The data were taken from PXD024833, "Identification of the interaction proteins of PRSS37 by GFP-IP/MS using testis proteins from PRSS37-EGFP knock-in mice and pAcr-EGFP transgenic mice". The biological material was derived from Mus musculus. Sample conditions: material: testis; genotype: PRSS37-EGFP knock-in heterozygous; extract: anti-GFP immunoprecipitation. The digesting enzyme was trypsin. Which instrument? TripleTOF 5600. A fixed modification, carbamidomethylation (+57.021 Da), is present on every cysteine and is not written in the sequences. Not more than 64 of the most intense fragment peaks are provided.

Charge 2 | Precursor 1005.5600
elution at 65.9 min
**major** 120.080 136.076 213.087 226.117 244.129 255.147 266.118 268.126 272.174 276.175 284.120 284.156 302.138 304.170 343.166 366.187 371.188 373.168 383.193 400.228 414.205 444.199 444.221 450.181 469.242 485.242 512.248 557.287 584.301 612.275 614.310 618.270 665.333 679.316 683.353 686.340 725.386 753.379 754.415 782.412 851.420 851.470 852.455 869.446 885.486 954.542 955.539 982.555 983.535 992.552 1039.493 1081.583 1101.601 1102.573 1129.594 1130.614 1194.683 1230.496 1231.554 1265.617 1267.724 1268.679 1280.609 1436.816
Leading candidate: [Acetyl]-STAAALELIGRPQFLQPR
P(correct): 90%
Mods: acetylation on the N-terminus; Molecular formula: C90H148N26O26; Matched intensity: 29%; Backbone bonds with an ion: 7 of 17; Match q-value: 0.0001; Protein: Coiled-coil serine rich 2 (Ccser2, A0A286YEB1); Organism: Mus musculus; Precursor neutral mass: 2009.105 Da; Residues whose order the peaks leave open: S1-A3, A5-L6, L8-R11, P12-L15, P17-R18
Interpreted peaks:
imm(F) 120.080
b2-H2O 213.087
int(TAA-H2O) 226.117
int(TAA) 244.129
y2-NH3 255.147
y2 272.174
b3-H2O 284.120
b3 302.138
b4 373.168
y3 400.228
b6 557.287
b7 686.340
y7 885.486
y9-NH3 1081.583
y10-NH3 1194.683
y12-NH3 1436.816